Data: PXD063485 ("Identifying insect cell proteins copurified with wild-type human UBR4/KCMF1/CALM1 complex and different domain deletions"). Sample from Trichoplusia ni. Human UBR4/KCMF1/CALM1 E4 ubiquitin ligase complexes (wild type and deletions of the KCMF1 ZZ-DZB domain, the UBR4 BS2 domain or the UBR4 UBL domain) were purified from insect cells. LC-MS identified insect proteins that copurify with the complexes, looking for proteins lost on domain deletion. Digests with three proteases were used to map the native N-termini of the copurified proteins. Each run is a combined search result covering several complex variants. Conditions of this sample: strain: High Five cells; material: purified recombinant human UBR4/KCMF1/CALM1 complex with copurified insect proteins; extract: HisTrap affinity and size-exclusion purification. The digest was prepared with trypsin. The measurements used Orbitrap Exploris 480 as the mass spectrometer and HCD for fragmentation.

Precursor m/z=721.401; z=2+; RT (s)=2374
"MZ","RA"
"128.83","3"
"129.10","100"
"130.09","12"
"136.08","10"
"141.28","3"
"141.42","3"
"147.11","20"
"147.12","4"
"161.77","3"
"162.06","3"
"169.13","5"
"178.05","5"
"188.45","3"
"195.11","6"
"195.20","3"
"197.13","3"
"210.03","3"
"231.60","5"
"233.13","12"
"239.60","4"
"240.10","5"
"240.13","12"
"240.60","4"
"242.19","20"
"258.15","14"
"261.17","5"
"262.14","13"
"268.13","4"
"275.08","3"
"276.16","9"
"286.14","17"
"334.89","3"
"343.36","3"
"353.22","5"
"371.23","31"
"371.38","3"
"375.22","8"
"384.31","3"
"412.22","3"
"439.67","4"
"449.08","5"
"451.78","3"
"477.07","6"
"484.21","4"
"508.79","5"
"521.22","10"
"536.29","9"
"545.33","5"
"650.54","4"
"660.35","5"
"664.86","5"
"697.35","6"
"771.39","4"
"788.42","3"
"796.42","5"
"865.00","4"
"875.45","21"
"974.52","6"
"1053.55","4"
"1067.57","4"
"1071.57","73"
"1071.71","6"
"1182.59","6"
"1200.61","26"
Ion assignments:
  129.10 y1-18
  130.09 y1-17
  147.11 y1
  169.13 int. PV-28
  197.13 int. PV
  242.19 b2
  258.15 y2-18
  276.16 y2
  286.14 int. DAV
  353.22 b3-18
  371.23 b3
  375.22 y3
  412.22 int. PVSQ
  536.29 y10^2
  545.33 y5
  660.35 y6
  664.86 y12^2
  771.39 y7-17
  788.42 y7
  875.45 y8
  974.52 y9
  1053.55 y10-18
  1067.57 b10
  1071.57 y10
  1182.59 y11-18
  1200.61 y11
ID: IKEPVSQDAVVEK (confidence 99%)
Modifications: none
Formula: C63H108N16O22
Order taken from the database: A9-V10